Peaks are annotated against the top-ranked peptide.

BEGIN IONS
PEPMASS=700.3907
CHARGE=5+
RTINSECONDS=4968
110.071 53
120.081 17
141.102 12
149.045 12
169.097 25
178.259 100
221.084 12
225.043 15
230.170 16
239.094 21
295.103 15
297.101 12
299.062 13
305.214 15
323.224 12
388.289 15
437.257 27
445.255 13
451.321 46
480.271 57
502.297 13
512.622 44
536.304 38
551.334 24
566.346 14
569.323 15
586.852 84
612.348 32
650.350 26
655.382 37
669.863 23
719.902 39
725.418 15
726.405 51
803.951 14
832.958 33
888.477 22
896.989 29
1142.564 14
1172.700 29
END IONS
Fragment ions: y1 +K[TMTpro] 451.321 | y2 +D 566.346 | y8++ 612.348 | y9++ +D 669.863 | y10++ +L 726.405 | y12++ +NV 832.958 | y13++ +Q 896.989 | b5++ 445.255 | b7++ +LV 551.334 | b8 +A 1172.700 | b8++ 586.852 | b9++ +H 655.382 | b9+++ 437.257 | b10++ +E 719.902 | b10+++ 480.271 | b11+++ +P 512.622 | b12++ +A 803.951 | b12+++ 536.304 | b13+++ +V 569.323 | b22+++ 888.477 | internal PA-CO 141.102 | internal PA 169.097 | immonium H 110.071 | tag ion 305.214
Candidates, best first:
* [TMTpro]-RLEGELVAHEPAVQNVLDTAESLRDK[TMTpro] 99%
Modifications: a TMTpro tag on the N-terminus and a TMTpro tag on K26
Elemental formula: C139[13C]14H255N39[15N]4O49
Theoretical neutral mass: 3496.9135 Da
Explained intensity: 70%
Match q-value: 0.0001
Source protein: Spectrin alpha chain, erythrocytic 1 (Spta1, P08032)
Residues: 1755-1780
Measured neutral mass: 3496.917 Da

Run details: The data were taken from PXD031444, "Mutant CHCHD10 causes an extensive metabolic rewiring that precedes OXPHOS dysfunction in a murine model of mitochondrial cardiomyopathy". Sample origin: Mus musculus. Proteolysis: trypsin. The instrument in this experiment was Orbitrap Fusion Lumos; ions were fragmented by HCD.